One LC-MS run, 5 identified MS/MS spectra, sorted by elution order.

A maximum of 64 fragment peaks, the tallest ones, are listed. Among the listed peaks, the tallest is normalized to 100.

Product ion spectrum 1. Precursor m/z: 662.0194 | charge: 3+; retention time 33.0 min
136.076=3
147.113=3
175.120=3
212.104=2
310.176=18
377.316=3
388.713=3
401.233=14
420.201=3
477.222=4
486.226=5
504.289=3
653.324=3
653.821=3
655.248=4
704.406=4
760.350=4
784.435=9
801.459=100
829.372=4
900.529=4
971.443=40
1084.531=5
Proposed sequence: AASGTKEDPNLVPSISNKR (confidence 90%)
Monoisotopic mass: 1983.0385 Da
Matched intensity: 82%
Bond coverage: 7 of 18
Matched peaks: y(1) (175.120), b(3)-H2O (212.104), y(7)^2+ (401.233), b(9)-H2O^2+ (420.201), b(10)-H2O^2+ (477.222), b(10)^2+ (486.226), y(4) (504.289), y(6) (704.406), b(8) (760.350), y(7)-NH3 (784.435), y(7) (801.459), y(8) (900.529), b(10) (971.443), b(11) (1084.531)

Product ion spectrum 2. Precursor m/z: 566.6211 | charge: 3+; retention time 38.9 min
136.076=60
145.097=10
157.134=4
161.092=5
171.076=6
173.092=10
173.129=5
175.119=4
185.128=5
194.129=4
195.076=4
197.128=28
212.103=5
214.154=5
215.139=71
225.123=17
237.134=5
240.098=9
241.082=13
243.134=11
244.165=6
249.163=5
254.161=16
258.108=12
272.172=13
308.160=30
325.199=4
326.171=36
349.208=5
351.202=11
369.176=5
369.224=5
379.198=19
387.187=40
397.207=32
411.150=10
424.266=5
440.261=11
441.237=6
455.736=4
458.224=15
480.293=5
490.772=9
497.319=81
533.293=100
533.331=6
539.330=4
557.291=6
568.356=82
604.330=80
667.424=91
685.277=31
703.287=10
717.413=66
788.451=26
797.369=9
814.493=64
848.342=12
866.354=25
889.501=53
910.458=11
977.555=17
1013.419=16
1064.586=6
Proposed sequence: QESTSTSYFVAPRPK (confidence 99%)
Monoisotopic mass: 1696.8420 Da
Matched intensity: 37%
Bond coverage: 8 of 14
From protein: Synaptopodin-2 (Synpo2, Q91YE8)
Matched peaks: Y immonium (136.076), b(2)-H2O (240.098), b(2)-NH3 (241.082), y(2) (244.165), y(4)^2+ (249.163), b(2) (258.108), int APR (325.199), int VAPR (424.266), y(4)-NH3 (480.293), y(4) (497.319), y(5) (568.356), y(6) (667.424), b(7)-H2O (703.287), y(7) (814.493), b(8)-H2O (866.354), y(8) (977.555), b(9)-H2O (1013.419), y(9) (1064.586)

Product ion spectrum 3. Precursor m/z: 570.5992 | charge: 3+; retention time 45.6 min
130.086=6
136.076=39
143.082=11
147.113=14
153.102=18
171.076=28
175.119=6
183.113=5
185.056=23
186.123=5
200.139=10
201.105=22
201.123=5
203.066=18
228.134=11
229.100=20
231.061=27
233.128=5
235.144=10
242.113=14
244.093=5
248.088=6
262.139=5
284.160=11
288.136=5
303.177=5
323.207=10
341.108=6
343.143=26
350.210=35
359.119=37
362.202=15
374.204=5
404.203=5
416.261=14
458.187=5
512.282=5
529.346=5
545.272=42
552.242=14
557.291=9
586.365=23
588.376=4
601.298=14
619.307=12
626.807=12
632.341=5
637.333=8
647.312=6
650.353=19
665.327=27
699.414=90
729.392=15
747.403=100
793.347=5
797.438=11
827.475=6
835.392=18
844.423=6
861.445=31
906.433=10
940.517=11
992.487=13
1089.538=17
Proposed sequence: DDQVYPMNPPKYDK (confidence 99%)
Monoisotopic mass: 1708.7767 Da
Matched intensity: 52%
Bond coverage: 10 of 13
From protein: Myosin-1 (Myh1, Q5SX40)
Matched peaks: y(1)-NH3 (130.086), Y immonium (136.076), y(1) (147.113), int QV-CO (200.139), int PM-CO (201.105), a(2) (203.066), int QV (228.134), int PM (229.100), b(2) (231.061), int DQ (244.093), y(2) (262.139), int PPK (323.207), b(3)-H2O (341.108), int PMN (343.143), b(3) (359.119), y(6)^2+ (374.204), b(4) (458.187), y(9)^2+ (545.272), int PPKYD (601.298), y(10)^2+ (626.807), y(5)-H2O (632.341), y(5) (650.353), y(6)-H2O (729.392), y(6) (747.403), y(7)-NH3 (844.423), y(7) (861.445), y(8) (992.487), y(9) (1089.538)

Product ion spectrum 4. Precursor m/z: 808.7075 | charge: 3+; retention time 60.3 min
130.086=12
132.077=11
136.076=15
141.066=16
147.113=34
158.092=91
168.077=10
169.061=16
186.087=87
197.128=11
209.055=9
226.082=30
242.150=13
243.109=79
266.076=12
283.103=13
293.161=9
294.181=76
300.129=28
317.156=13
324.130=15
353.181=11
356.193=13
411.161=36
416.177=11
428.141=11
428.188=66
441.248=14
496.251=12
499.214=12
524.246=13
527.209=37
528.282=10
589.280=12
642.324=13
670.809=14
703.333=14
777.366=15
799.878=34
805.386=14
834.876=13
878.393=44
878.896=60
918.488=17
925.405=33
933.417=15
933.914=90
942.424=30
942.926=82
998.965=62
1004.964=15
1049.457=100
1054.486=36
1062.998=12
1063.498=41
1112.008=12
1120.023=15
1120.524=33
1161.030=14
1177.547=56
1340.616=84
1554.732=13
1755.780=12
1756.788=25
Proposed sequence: NANQIQSDNVYKDEYNSFFK (confidence 99%)
Monoisotopic mass: 2423.1030 Da
Matched intensity: 74%
Bond coverage: 16 of 19
From protein: Nebulin (Neb, A0A571BF58)
Matched peaks: y(1)-NH3 (130.086), Y immonium (136.076), y(1) (147.113), a(2) (158.092), b(2)-H2O (168.077), b(2)-NH3 (169.061), b(2) (186.087), int QI (242.150), int NQ (243.109), b(3)-NH3 (283.103), y(2) (294.181), b(3) (300.129), int NQI (356.193), b(4)-NH3 (411.161), int SDNV (416.177), b(4) (428.188), y(3) (441.248), b(5)-NH3 (524.246), y(4) (528.282), y(9)^2+ (589.280), y(5) (642.324), y(10)^2+ (670.809), y(12)^2+ (777.366), y(6) (805.386), y(13)^2+ (834.876), y(14)^2+ (878.393), y(14)^2+ isotope (878.896), y(15)-H2O^2+ (933.417), y(15)-NH3^2+ (933.914), y(15)^2+ (942.424), y(16)^2+ (998.965), y(8) (1049.457), y(17)-NH3^2+ (1054.486), y(17)^2+ (1062.998), y(18)^2+ (1120.023), y(18)^2+ isotope (1120.524), y(9) (1177.547), y(10) (1340.616), y(14) (1755.780), y(14) isotope (1756.788)

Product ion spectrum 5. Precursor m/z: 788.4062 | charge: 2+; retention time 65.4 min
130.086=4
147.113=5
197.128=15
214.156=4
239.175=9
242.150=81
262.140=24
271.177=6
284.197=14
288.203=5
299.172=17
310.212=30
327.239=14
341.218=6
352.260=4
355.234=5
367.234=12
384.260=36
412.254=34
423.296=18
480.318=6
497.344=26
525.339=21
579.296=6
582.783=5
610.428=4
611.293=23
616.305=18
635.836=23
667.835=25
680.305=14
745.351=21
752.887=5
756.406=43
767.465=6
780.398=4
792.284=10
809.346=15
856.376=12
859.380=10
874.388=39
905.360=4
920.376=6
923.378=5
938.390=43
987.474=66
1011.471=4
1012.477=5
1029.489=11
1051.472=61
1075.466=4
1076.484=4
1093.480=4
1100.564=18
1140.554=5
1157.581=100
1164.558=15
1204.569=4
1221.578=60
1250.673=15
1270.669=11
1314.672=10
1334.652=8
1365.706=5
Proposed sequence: AGLLGLLEEM(ox)RDDK (confidence 99%)
Monoisotopic mass: 1574.7974 Da
Matched intensity: 81%
Bond coverage: 10 of 13
Matched peaks: y(1)-NH3 (130.086), y(1) (147.113), a(3) (214.156), b(3) (242.150), y(2) (262.140), int GLL (284.197), a(4) (327.239), int GLLG (341.218), b(4) (355.234), a(5) (384.260), b(5) (412.254), a(6) (497.344), b(6) (525.339), y(10)-CH4SO^2+ (579.296), y(9)^2+ (582.783), y(10)^2+ (611.293), y(5)-CH4SO (616.305), y(11)-CH4SO^2+ (635.836), y(11)^2+ (667.835), y(5) (680.305), y(6)-CH4SO (745.351), y(13)^2+ (752.887), parent-CH4SO^2+ (756.406), b(8) (767.465), y(6) (809.346), y(7)-CH4SO (874.388), y(7)-H2O (920.376), y(7) (938.390), y(8)-CH4SO (987.474), y(8) (1051.472), y(9)-CH4SO (1100.564), y(10)-CH4SO (1157.581), y(9) (1164.558), y(10) (1221.578), b(12)-CH4SO (1250.673), y(11)-CH4SO (1270.669), b(12) (1314.672), y(11) (1334.652), b(13)-CH4SO (1365.706)

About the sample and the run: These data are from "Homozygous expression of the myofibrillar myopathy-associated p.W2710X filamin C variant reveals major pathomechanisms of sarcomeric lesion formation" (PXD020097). The specimen is from Mus musculus. Sample conditions: material: soleus muscle fiber sarcoplasm, laser-microdissected; extract: tryptic digest. The proteins had been digested by trypsin. The mass spectrometer used for acquisition was Q Exactive.